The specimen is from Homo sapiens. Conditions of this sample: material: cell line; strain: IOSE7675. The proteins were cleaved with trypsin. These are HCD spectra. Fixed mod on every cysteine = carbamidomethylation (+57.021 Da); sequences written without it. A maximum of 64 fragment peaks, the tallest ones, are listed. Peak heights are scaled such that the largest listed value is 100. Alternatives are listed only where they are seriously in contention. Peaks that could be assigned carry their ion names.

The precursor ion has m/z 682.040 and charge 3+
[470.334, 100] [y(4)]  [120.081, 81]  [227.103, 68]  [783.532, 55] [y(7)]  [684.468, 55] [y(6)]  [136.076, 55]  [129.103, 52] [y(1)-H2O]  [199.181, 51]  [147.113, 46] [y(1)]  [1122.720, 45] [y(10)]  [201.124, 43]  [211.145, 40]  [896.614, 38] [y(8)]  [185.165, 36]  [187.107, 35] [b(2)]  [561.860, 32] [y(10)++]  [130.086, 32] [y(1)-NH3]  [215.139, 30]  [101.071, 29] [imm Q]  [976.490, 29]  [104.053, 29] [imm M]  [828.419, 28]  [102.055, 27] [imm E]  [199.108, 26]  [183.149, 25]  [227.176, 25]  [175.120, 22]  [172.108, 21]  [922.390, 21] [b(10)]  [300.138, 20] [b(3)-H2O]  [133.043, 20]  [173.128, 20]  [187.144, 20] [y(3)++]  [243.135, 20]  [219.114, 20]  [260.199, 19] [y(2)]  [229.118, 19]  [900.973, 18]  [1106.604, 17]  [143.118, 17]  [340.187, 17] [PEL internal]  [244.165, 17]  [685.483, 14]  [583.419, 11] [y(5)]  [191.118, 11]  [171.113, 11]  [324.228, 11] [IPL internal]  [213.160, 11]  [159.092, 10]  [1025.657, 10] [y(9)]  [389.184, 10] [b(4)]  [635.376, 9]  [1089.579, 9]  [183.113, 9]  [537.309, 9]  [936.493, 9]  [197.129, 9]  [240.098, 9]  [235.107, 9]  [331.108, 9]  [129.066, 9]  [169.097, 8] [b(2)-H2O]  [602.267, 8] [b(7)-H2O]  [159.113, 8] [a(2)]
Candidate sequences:
  VSMASSGSSQPELVTIPLIK (confidence 99%)
Theoretical neutral mass: 2043.0922 Da
Explained intensity: 45%
Bond coverage: 12 of 19
Protein match: Membrane-associated guanylate kinase, WW and PDZ domain-containing protein 3 (MAGI3, Q5TCQ9)
Precursor neutral mass: 2043.098 Da
Residues the ladder does not order: V1-S2, M3-A4, S5-Q10